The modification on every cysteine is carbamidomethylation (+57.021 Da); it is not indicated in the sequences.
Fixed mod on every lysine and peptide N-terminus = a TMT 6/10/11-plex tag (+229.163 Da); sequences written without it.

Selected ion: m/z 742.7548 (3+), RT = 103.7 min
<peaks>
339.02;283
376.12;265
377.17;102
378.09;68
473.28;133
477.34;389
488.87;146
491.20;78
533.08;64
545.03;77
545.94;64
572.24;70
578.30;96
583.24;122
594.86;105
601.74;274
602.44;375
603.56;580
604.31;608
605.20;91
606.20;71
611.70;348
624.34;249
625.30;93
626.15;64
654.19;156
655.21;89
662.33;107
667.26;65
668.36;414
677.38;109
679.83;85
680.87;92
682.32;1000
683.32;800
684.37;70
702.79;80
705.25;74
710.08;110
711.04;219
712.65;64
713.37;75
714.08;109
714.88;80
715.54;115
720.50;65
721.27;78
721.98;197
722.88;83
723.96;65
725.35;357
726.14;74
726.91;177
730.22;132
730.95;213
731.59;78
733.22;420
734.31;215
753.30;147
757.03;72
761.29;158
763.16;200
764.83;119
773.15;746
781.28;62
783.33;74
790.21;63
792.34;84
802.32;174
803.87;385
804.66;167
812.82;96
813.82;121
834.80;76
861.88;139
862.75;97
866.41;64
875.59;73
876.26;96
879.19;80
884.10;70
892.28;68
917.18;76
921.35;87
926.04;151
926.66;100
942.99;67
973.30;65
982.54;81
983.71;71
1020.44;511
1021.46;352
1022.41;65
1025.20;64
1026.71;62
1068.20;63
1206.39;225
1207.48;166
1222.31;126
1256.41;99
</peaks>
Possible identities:
1. AAPGGVPLQPQDLEFTK: 99%
Chemical formula: C96[13C]8H166N22[15N]2O29; Theoretical neutral mass: 2225.2462 Da; Share of listed intensity explained: 36%; Cleavages seen: 10 of 16; Measured neutral mass: 2225.243 Da; Cleavage: one end was not made by the enzyme; Residues the ladder does not order: A1-G5, P7-L8, P10-Q11
Labelled peaks: 376.12 y1 | 477.34 y2 | 624.34 y3 | 753.30 y4 | 866.41 y5 | 491.20 y6²⁺ | 1206.39 y8 | 604.31 y8²⁺ | 668.36 y9²⁺ | 773.15 y11²⁺ | 583.24 b5 | 682.32 b6 | 892.28 b8 | 1020.44 b9 | 680.87 b12²⁺ | 875.59 b15²⁺ | 926.04 b16²⁺ | 761.29 b7-H2O | 625.30 y3 13C | 1021.46 b9 13C | 1207.48 y8 13C

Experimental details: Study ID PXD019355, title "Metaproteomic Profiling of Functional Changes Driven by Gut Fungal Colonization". In terms of species, the sample is from Mus musculus. Gnotobiotic mice were colonized with a bacterial consortium, a fungal consortium, both, or kept germ-free to study how gut fungi change the host proteome. Jejunal tissue was analysed with TMT 6-plex labelling, with several samples mixed in each run. The protein sample was treated with trypsin for digestion. Instrument: Orbitrap Fusion Lumos (fragmentation by CID). Expect fragment mass errors of up to 0.5 m/z.